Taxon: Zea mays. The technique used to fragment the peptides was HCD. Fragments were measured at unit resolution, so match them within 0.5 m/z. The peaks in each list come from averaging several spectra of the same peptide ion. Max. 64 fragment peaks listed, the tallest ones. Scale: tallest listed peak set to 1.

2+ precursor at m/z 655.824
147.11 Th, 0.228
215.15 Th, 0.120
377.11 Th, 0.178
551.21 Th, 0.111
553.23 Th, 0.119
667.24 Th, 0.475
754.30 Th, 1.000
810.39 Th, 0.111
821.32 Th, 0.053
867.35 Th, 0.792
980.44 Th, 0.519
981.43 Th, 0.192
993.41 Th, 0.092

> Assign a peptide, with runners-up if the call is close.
{"VC[+57.0215]ALLSGGGYADK": "high"}

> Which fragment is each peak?
147.11 = y1; 553.23 = y5; 667.24 = y7; 754.30 = y8; 867.35 = y9; 980.44 = y10; 981.43 = y10 iso1

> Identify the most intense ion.
m/z 754.30 is y8: the last 8 residues (SGGGYADK), charge 1+.

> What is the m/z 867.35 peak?
m/z 867.35 is due to y9, that is, the last 9 residues (LSGGGYADK), charge 1+.

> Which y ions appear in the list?
y1, y5, y7, y8, y9 and y10.